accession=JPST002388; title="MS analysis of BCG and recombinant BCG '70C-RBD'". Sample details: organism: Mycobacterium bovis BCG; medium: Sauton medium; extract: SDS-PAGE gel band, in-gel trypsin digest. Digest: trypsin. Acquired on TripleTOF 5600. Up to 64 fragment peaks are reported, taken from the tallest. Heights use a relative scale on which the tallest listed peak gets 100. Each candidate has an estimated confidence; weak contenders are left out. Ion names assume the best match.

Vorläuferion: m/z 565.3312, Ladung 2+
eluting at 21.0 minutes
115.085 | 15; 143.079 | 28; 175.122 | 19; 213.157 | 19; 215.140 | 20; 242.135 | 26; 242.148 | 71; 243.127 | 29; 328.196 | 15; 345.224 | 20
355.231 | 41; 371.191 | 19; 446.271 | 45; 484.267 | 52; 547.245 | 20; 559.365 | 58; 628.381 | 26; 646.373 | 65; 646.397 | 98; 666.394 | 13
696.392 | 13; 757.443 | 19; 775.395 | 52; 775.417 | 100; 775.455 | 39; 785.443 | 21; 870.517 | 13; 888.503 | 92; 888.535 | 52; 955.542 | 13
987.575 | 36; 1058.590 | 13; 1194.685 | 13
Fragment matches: y1 175.122 | y3 345.224 | y4 446.271 | y5 559.365 | y6 646.397 | y7 775.417 | y8 888.503 | y9 987.575 | b2 143.079 | b3 242.148 | b4 355.231 | b5 484.267 | b8 785.443 | b10 955.542 | y3-NH3 328.196 | y6-H2O 628.381 | y8-H2O 870.517 | b7-H2O 666.394 | a2 115.085 | a8 757.443 | int. VL 213.157
Interpretation: AAVLESLTGIR
P(correct): 0.99
Mods: none
Formula: C49H88N14O16
Monoisotopic mass: 1128.6503 Da
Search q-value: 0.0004
Neutral mass: 1128.648 Da
Residues whose order the peaks leave open: G9-I10